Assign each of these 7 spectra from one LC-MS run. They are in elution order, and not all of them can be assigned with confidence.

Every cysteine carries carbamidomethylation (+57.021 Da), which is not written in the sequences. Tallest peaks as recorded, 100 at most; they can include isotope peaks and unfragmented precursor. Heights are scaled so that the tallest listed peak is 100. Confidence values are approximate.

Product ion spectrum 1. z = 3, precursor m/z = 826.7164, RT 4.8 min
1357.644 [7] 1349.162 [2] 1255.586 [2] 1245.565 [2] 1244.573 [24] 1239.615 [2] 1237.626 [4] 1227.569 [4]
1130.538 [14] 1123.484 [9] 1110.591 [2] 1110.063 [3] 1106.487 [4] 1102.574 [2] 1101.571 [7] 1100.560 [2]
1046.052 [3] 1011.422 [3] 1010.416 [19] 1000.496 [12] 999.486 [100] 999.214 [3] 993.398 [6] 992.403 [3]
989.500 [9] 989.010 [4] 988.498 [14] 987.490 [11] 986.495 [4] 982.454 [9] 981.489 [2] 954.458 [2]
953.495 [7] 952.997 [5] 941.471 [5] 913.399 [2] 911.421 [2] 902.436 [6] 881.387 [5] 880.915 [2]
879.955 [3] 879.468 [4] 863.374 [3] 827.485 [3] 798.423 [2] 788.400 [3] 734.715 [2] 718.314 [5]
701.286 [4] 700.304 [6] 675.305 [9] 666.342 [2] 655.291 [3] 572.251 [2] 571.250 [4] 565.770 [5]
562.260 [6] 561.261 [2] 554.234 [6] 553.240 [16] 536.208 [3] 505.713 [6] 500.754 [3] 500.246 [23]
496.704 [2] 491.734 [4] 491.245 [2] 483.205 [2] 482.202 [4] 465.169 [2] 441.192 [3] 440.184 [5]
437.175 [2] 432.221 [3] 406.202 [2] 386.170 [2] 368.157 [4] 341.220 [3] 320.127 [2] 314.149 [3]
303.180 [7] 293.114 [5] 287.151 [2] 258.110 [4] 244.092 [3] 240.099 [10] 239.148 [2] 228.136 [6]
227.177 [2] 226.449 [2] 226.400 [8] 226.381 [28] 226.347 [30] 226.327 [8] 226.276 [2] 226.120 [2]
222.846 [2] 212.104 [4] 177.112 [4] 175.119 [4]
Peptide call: no confident match

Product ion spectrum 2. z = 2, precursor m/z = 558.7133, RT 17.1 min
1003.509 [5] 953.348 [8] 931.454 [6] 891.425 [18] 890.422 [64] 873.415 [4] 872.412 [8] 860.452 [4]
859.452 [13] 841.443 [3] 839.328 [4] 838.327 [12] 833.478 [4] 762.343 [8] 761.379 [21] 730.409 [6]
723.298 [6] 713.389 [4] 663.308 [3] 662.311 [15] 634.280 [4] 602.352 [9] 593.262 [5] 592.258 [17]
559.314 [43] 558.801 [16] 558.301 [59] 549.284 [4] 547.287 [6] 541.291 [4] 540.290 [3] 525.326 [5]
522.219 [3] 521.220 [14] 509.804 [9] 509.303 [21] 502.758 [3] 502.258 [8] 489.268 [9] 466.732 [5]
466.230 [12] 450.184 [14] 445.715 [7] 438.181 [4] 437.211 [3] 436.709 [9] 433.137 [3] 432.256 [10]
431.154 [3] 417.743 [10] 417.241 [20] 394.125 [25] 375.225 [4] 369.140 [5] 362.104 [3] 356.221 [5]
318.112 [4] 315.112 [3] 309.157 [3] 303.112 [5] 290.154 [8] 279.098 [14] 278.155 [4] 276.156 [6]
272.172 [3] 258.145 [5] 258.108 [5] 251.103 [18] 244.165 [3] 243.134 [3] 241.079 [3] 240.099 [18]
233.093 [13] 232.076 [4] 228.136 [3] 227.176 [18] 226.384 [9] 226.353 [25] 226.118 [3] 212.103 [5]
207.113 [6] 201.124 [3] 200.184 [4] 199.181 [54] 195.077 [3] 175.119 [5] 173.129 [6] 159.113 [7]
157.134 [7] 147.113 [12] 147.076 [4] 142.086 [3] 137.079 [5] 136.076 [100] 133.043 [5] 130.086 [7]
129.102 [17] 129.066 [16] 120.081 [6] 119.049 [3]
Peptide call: YDDMAT[-18.0106]CMK (fairly confident)
Explained intensity: 28%
Bonds covered: 8 of 8
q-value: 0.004
Residues the ladder does not order: none
Fragment assignments:
147.11  y1+
278.16  y2+
438.18  y3+
521.22  y4+
592.26  y5+
723.30  y6+
838.33  y7+
953.35  y8+
279.10  b2+
394.13  b3+
129.10  y1-H2O+
130.09  y1-NH3+
251.10  a2+
315.11  internal AT[-18.0106]C
318.11  internal DMA
362.10  internal DDM
433.14  internal DDMA
133.04  imm. C(cam)
136.08  imm. Y
137.08  imm. Y 13C
522.22  y4+ 13C
593.26  y5+ 13C
839.33  y7+ 13C

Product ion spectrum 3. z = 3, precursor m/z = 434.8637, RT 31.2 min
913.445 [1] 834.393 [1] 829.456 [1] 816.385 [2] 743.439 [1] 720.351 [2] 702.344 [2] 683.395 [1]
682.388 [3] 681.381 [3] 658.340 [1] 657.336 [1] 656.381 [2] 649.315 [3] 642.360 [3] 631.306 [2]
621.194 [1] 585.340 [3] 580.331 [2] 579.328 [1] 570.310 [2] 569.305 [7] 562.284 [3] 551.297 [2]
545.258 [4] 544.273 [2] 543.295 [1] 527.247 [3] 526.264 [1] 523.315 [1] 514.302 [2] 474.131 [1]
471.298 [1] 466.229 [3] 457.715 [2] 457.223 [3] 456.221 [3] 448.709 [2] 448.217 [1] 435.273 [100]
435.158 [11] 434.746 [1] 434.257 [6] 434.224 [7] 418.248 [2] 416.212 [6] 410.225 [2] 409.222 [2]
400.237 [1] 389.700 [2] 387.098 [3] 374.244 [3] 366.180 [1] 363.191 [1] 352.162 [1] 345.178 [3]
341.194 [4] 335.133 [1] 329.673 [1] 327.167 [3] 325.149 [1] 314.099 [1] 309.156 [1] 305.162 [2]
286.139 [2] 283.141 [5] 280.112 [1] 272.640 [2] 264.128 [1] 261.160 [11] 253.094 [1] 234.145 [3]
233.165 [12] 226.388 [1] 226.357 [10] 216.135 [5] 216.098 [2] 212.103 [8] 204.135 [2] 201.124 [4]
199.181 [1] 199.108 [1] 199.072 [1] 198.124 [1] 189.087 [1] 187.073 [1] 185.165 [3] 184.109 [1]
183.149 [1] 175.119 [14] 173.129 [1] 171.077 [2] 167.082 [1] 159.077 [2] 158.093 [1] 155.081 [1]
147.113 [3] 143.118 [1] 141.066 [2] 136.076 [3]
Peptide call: S[-18.0106]EDCFILDHGK (doubtful); else SE[-18.0106]DCFILDHGK (doubtful); else SED[-18.0106]CFILDHGK (doubtful)
The doubt is over which residue is modified.
Fragment assignments (top candidate):
147.11  y1+
204.14  y2+
341.19  y3+
456.22  y4+
569.31  y5+
682.39  y6+
829.46  y7+
199.07  b2+
314.10  b3+
474.13  b4+
621.19  b5+
551.30  y5-H2O+
171.08  a2+
570.31  y5+ 13C
683.40  y6+ 13C

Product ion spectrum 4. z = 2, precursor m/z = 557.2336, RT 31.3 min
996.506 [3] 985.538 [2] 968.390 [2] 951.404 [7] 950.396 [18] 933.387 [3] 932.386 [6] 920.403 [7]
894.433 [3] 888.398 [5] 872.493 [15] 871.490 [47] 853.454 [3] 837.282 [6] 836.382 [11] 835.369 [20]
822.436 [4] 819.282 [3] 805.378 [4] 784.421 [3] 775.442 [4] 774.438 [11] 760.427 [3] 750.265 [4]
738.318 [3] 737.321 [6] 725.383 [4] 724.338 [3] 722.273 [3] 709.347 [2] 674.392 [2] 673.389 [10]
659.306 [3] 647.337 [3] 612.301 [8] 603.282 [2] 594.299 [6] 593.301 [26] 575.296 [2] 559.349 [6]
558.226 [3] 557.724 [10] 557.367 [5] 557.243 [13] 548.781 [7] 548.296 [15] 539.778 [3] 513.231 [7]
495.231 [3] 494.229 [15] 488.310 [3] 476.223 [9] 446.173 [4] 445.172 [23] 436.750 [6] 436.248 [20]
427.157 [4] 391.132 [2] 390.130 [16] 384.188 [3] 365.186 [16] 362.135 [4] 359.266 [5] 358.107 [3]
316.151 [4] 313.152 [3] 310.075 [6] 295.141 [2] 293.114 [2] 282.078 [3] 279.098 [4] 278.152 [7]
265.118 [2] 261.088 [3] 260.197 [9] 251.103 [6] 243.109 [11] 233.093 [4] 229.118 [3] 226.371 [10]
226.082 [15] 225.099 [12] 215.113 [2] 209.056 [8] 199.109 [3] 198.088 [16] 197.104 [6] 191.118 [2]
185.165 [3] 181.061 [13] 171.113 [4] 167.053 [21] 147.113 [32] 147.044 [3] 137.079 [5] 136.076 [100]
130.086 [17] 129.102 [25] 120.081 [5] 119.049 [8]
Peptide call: YDE[-18.0106]MVESMK (fairly confident)
Explained intensity: 42%
Bonds covered: 8 of 8
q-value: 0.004
Residues the ladder does not order: none
Fragment assignments:
147.11  y1+
278.15  y2+
365.19  y3+
494.23  y4+
593.30  y5+
724.34  y6+
835.37  y7+
950.40  y8+
279.10  b2+
390.13  b3+
129.10  y1-H2O+
130.09  y1-NH3+
476.22  y4-H2O+
932.39  y8-H2O+
261.09  b2-H2O+
251.10  a2+
362.14  a3+
316.15  internal VES
358.11  internal DE[-18.0106]M
136.08  imm. Y
137.08  imm. Y 13C
391.13  b3+ 13C
495.23  y4+ 13C
594.30  y5+ 13C
933.39  y8-H2O+ 13C
951.40  y8+ 13C

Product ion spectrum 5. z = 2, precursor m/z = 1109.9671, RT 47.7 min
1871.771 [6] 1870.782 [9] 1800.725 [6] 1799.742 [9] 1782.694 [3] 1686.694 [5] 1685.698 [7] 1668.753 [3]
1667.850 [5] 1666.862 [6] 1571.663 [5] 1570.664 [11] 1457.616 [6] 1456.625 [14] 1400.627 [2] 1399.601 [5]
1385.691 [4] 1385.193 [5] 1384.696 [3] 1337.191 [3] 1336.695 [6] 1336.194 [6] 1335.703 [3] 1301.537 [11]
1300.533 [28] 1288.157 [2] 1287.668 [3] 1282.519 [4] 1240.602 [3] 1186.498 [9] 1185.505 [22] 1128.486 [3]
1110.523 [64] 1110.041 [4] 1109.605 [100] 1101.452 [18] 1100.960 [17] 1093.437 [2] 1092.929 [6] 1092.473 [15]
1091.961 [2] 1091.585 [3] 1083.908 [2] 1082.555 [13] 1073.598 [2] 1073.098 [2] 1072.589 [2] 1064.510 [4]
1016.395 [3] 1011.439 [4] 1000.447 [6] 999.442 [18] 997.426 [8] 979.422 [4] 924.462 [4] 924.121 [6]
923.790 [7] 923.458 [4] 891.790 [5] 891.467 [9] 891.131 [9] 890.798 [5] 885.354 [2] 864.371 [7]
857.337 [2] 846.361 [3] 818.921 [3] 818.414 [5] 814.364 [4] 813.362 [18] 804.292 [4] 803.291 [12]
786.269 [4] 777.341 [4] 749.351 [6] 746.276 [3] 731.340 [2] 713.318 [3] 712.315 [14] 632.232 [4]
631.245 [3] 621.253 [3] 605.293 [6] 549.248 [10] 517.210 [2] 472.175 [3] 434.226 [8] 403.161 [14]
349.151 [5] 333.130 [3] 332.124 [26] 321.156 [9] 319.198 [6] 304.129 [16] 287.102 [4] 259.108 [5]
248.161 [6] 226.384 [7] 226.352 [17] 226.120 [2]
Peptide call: no reliable match

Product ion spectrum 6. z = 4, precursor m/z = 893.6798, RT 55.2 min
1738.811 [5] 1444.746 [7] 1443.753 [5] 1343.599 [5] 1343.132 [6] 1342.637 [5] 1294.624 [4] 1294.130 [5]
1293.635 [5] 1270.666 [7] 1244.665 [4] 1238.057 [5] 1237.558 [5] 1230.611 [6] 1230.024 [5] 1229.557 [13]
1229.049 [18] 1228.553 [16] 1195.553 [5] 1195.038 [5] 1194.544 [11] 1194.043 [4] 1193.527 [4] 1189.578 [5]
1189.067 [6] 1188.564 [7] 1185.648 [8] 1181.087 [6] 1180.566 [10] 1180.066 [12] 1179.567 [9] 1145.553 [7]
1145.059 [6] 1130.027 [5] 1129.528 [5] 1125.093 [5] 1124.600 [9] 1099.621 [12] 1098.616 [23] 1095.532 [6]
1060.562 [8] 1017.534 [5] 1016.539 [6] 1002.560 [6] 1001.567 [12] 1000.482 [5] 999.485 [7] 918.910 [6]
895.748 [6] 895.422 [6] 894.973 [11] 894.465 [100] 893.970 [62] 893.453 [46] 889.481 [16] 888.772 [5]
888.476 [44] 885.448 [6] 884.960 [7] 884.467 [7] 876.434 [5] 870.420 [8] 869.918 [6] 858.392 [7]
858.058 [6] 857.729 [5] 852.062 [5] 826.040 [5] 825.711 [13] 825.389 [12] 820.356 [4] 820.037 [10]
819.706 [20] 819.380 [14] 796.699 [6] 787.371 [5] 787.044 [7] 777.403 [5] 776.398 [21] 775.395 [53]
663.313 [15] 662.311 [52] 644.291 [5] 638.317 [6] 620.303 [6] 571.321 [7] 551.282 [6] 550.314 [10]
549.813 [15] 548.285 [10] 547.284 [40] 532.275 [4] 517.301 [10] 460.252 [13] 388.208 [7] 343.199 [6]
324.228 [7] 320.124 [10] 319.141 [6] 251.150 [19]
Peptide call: LHHS[+79.9663]LSFSGFPSGHHQPPGGLESPLLLDSPTSR (doubtful); else LHHSLS[+79.9663]FSGFPSGHHQPPGGLESPLLLDSPTSR (doubtful); else LHHSLSFS[+79.9663]GFPSGHHQPPGGLESPLLLDSPTSR (doubtful)
The doubt is over which residue is modified.
Fragment assignments (top candidate):
460.25  y4+
547.28  y5+
662.31  y6+
775.40  y7+
888.48  y8+
1001.57  y9+
1098.62  y10+
549.81  y10++
1185.65  y11+
251.15  b2+
388.21  b3+
1193.53  b10+
918.91  b16++
1129.53  b21++
1237.56  b23++
857.73  b24+++
1342.64  b25++
895.42  b25+++
644.29  y6-H2O+
1060.56  y20-H2O++
1181.09  y23-H2O++
1095.53  b10-H3PO4+
1738.81  b16-H3PO4+
869.92  b16-H3PO4++
1145.06  b22-H3PO4++
1188.56  b23-H3PO4++
1228.55  b23-H2O++
1293.64  b25-H3PO4++
324.23  internal PLL
551.28  internal PPGGLE
548.29  y5+ 13C
550.31  y10++ 13C
663.31  y6+ 13C
776.40  y7+ 13C
777.40  y7+ 13C2
858.06  b24+++ 13C
858.39  b24+++ 13C2
870.42  b16-H3PO4++ 13C
889.48  y8+ 13C
895.75  b25+++ 13C
1099.62  y10+ 13C
1130.03  b21++ 13C
1145.55  b22-H3PO4++ 13C
1189.07  b23-H3PO4++ 13C
1189.58  b23-H3PO4++ 13C2
1229.05  b23-H2O++ 13C
1229.56  b23-H2O++ 13C2
1238.06  b23++ 13C
1294.13  b25-H3PO4++ 13C
1294.62  b25-H3PO4++ 13C2
1343.13  b25++ 13C

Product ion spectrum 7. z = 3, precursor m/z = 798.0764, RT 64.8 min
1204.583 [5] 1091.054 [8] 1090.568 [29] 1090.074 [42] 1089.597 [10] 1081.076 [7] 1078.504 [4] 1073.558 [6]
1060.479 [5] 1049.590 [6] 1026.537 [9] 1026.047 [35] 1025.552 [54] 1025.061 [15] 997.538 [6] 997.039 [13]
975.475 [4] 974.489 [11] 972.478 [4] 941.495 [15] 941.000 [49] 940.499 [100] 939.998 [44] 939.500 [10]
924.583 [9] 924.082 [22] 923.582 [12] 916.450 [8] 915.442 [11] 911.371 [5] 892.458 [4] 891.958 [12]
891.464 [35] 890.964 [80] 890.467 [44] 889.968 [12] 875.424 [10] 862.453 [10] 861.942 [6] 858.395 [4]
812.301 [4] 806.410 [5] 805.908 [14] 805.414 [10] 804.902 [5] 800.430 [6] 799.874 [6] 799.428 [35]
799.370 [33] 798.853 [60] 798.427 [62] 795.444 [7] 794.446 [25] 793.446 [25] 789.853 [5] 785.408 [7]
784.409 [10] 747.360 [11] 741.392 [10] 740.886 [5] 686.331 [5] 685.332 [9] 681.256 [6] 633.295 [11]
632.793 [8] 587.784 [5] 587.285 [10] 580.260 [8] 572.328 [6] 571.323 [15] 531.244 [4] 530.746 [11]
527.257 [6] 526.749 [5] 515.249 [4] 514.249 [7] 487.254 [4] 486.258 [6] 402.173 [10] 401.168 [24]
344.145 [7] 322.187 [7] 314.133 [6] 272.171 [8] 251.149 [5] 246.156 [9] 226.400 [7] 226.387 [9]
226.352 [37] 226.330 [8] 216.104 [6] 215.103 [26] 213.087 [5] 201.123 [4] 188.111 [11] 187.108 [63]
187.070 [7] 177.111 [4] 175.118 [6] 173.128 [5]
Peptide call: DVEGIVGLEQ[+0.9840]VSSLGDGPPGGRPR (leaning)
Fragment assignments:
175.12  y1+
272.17  y2+
793.45  y8+
740.89  y15++
805.41  y16++
861.94  y17++
890.47  y18++
940.00  y19++
1025.06  y21++
215.10  b2+
344.15  b3+
401.17  b4+
514.25  b5+
187.11  a2+
486.26  a5+
188.11  a2+ 13C
216.10  b2+ 13C
402.17  b4+ 13C
515.25  b5+ 13C
741.39  y15++ 13C
794.45  y8+ 13C
795.44  y8+ 13C2
805.91  y16++ 13C
806.41  y16++ 13C2
890.96  y18++ 13C
891.46  y18++ 13C2
891.96  y18++ 13C3

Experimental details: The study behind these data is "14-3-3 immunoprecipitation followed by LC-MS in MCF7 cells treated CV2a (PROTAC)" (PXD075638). Taxonomy: Homo sapiens. Sample conditions: strain: MCF7; material: cells; extract: pan-14-3-3 immunoprecipitation. Digest: trypsin. Note that the data were acquired on Orbitrap Exploris 480 with HCD fragmentation.